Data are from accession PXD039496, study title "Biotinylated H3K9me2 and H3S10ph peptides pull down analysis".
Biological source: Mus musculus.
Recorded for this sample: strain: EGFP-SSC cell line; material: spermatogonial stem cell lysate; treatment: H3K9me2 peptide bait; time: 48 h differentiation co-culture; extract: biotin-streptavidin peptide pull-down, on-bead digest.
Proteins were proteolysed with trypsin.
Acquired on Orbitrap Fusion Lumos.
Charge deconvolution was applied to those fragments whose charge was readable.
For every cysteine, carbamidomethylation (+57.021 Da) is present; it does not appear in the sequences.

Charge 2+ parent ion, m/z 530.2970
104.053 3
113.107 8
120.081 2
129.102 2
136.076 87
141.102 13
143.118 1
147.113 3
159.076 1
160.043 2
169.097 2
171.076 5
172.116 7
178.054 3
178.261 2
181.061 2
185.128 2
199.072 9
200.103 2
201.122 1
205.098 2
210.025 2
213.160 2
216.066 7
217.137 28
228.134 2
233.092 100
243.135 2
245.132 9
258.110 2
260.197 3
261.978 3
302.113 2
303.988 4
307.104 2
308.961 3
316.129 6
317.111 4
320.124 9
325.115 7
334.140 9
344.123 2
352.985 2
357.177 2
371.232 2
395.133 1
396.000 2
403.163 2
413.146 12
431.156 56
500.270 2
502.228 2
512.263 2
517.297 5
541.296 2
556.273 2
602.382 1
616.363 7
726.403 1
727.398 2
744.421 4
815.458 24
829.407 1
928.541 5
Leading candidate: MLAQVQELK
Certainty: confident, 99%
Competing matches: -
Modified residues: none | Precursor error: +0.0 ppm | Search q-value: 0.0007 | Organism: Mus musculus | Order not fixed by the main ion series: Q6-E7
Matched peaks: Imm-M at 104.053; y1-H2O at 129.102; y1 at 147.113; a2 at 217.137; b2 at 245.132; y2 at 260.197; y3-H2O at 371.232; y4-NH3 at 500.270; y4 at 517.297; y5 at 616.363; y6-H2O at 726.403; y6-NH3 at 727.398; y6 at 744.421; y7 at 815.458; y8 at 928.541